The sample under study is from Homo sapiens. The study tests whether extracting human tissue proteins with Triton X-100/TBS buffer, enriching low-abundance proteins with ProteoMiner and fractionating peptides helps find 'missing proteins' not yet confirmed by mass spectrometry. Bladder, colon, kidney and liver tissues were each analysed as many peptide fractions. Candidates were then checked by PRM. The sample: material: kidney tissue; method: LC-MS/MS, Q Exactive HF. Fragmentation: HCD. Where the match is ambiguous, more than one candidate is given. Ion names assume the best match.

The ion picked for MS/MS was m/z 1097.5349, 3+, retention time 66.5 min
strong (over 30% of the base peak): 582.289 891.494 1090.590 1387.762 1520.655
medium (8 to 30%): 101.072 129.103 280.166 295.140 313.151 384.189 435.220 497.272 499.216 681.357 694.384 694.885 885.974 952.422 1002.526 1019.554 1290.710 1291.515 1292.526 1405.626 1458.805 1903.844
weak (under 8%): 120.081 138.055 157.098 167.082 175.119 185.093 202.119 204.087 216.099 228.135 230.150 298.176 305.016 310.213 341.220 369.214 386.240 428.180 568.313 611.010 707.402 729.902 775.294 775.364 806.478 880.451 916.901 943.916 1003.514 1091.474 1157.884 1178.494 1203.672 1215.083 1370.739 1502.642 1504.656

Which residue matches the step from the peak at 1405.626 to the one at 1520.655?
The observed gap, 115.029, agrees with the residue mass of aspartate (D), 115.027.

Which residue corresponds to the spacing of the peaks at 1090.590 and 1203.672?
The gap is 113.082, which matches leucine or isoleucine (L/I), residue mass 113.084.

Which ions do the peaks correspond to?
- immonium Q, 101.072
- immonium F, 120.081
- y1-H2O, 129.103
- int. PS-CO, 157.098
- int. PS-H2O, 167.082
- int. PS, 185.093
- int. SQ, 216.099
- int. NL, 228.135
- b2, 230.150
- int. PSL-H2O, 280.166
- int. PSQ-H2O, 295.140
- int. PSL, 298.176
- int. PLV, 310.213
- int. PSQ, 313.151
- int. APSL, 369.214
- int. PSQA, 384.189
- int. DPSQ, 428.180
- y4, 435.220
- b5-H2O, 497.272
- y5, 582.289
- y6, 681.357
- y13^2, 694.384
- y13^2 M+1, 694.885
- y14^2, 729.902
- b7, 775.364
- y17^2, 885.974
- y8, 891.494
- b17^2, 916.901
- b18-NH3^2, 943.916
- b18^2, 952.422
- y9-NH3, 1002.526
- y9, 1019.554
- y10, 1090.590
- b10, 1091.474
- b11, 1178.494
- y11, 1203.672
- y12, 1290.710
- y13-NH3, 1370.739
- y13, 1387.762
- b13, 1405.626
- y14, 1458.805
- b14-H2O, 1502.642
- b14, 1520.655
- b18, 1903.844

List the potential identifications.
KTPSTMENDSSNLDPSQAPSLAQPLVFSNSK
Chance of being right: 99%

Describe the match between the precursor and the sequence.
The theoretical value, m/z 1097.5330, yields a relative error of +1.7 ppm.